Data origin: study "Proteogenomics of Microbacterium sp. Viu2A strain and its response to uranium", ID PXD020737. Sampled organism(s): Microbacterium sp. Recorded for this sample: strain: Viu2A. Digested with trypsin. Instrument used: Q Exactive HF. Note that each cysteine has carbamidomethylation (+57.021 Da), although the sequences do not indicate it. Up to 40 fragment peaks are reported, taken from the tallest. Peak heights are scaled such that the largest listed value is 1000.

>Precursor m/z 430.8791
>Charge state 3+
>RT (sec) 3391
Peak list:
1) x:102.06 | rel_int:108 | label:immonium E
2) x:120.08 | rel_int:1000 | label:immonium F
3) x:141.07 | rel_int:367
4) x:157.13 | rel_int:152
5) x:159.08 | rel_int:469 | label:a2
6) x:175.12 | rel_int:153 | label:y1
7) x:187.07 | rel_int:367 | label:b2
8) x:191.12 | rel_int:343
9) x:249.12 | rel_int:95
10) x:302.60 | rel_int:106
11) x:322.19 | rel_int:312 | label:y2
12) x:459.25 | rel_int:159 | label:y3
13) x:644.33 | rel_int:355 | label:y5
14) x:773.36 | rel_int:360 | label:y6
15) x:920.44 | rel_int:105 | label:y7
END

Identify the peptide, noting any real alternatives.
GELAFENAHFR
Probability: 99%

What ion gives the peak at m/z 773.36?
For m/z 773.36, the assignment is y6: the last 6 residues (ENAHFR), charge 1+.

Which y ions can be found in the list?
y1, y2, y3, y5, y6 and y7.

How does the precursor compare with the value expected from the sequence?
That is an error of +0.1 ppm, since the calculated m/z is 430.8790.